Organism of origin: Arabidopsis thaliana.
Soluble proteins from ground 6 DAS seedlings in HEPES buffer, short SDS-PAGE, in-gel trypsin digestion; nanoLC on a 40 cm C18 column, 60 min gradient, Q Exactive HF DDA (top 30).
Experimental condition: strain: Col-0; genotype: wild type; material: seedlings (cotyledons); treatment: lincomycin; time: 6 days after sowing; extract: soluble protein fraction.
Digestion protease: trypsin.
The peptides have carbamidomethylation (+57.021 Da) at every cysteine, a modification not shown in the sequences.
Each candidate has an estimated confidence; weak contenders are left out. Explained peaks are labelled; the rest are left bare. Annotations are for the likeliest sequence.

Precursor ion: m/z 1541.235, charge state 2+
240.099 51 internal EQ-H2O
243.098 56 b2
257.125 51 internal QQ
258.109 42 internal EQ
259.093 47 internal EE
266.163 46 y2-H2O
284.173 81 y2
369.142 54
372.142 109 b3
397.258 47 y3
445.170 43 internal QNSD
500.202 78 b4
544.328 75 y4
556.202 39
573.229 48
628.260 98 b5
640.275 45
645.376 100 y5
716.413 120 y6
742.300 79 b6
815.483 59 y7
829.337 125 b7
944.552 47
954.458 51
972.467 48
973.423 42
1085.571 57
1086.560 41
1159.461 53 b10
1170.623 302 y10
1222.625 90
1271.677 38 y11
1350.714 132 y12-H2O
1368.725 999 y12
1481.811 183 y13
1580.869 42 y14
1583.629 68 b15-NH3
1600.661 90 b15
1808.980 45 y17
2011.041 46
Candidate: (ac)-AEEQQNSDQSNGGNVIPTPEEVATFLHK (firm, 99%)
Modifications: acetylation on the N-terminus; Intensity explained: 84%; Backbone bonds with an ion: 19 of 27; Stretches of unproven order: A1-E2, D8-S10, G12-N14, P19-E21, H27-K28